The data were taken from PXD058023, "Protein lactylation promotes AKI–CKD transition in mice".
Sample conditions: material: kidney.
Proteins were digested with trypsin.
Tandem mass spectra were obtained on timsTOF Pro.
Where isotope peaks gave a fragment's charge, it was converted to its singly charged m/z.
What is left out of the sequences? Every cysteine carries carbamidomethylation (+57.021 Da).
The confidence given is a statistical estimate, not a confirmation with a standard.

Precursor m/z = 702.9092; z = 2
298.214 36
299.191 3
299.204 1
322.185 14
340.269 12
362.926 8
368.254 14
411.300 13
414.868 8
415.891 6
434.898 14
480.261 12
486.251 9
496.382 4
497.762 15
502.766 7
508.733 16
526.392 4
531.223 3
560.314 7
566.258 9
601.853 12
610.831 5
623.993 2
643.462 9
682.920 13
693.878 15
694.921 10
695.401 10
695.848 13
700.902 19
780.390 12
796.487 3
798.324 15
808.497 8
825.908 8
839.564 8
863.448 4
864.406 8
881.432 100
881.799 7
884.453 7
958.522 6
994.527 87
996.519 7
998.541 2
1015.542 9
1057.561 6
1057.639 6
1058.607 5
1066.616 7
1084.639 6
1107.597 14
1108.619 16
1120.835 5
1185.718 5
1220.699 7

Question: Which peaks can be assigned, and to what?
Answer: {"y2": 322.185, "y4": 566.258, "y5": 780.390, "y6": 881.432, "y7": 994.527, "y7^2": 497.762, "y8": 1107.597, "y9": 1220.699, "b3": 298.214, "b4": 411.300, "b7": 839.564, "y6-NH3": 864.406, "y9-H2O^2": 601.853, "b9-NH3": 1066.616}

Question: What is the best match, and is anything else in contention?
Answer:
1. ALLLLTK[+86.0368]EDFR (confidence 0.90)